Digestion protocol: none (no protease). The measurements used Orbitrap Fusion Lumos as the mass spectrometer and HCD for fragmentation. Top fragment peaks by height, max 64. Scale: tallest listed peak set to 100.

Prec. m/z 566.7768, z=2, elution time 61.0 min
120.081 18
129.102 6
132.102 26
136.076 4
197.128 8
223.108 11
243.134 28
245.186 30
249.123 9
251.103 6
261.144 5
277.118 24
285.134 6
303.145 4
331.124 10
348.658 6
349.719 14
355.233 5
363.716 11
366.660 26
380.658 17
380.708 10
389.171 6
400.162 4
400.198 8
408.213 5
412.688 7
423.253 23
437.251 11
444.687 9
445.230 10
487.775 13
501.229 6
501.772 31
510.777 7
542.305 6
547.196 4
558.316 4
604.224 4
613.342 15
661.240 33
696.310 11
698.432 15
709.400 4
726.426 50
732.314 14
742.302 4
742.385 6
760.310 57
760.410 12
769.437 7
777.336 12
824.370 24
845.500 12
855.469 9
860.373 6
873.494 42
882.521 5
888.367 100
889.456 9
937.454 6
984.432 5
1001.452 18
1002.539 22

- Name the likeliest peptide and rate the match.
  FHDM(ox)GGVQLI
Est. probability: 0.99

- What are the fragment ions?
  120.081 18 Imm-F
129.102 6 unassigned
132.102 26 y1
136.076 4 unassigned
197.128 8 unassigned
223.108 11 unassigned
243.134 28 unassigned
245.186 30 y2
249.123 9 unassigned
251.103 6 unassigned
261.144 5 unassigned
277.118 24 unassigned
285.134 6 b2
303.145 4 unassigned
331.124 10 b6^2+
348.658 6 unassigned
349.719 14 unassigned
355.233 5 y3-H2O
363.716 11 unassigned
366.660 26 unassigned
380.658 17 b7^2+
380.708 10 unassigned
389.171 6 unassigned
400.162 4 b3
400.198 8 unassigned
408.213 5 unassigned
412.688 7 unassigned
423.253 23 unassigned
437.251 11 unassigned
444.687 9 b8^2+
445.230 10 unassigned
487.775 13 unassigned
501.229 6 b9^2+
501.772 31 unassigned
510.777 7 unassigned
542.305 6 unassigned
547.196 4 b4
558.316 4 unassigned
604.224 4 b5
613.342 15 unassigned
661.240 33 b6
696.310 11 b7-CH4SO
698.432 15 unassigned
709.400 4 unassigned
726.426 50 unassigned
732.314 14 a7
742.302 4 b7-H2O
742.385 6 unassigned
760.310 57 b7
760.410 12 unassigned
769.437 7 unassigned
777.336 12 unassigned
824.370 24 b8-CH4SO
845.500 12 unassigned
855.469 9 unassigned
860.373 6 a8
873.494 42 unassigned
882.521 5 unassigned
888.367 100 b8
889.456 9 unassigned
937.454 6 b9-CH4SO
984.432 5 b9-NH3
1001.452 18 b9
1002.539 22 unassigned

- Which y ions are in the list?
  y1 and y2.